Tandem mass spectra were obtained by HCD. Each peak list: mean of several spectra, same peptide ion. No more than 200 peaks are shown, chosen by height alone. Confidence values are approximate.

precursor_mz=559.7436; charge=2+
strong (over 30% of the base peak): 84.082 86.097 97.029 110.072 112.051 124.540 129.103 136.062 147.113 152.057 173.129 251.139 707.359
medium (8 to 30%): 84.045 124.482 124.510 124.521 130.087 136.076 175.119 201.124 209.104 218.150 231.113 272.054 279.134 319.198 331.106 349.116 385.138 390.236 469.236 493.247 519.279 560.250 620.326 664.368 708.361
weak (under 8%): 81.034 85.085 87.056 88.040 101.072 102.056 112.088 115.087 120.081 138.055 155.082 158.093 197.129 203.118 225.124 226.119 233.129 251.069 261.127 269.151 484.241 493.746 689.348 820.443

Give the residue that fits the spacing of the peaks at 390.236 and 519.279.
The distance between the peaks is 129.043, which fits the residue mass of glutamate (E), 129.043.

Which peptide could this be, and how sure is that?
MS[+79.9663]LSTEATAK [99%]

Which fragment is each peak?
immonium E-H2O 84.045, immonium K-NH3 84.082, immonium K-NH3 isotope 85.085, immonium L/I 86.097, immonium E 102.056, y1-H2O 129.103, y1-NH3 130.087, y1 147.113, y2-NH3 201.124, y2 218.150, y5-H2O++ 251.139, y3 319.198, y4 390.236, y5 519.279, y6 620.326, y7-H2O 689.348, y7 707.359, y7 isotope 708.361, y8 820.443

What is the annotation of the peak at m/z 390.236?
What appears at m/z 390.236 is y4, namely the last 4 residues (ATAK), charge 1+.

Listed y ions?
y1, y2, y3, y4, y5, y6, y7 and y8.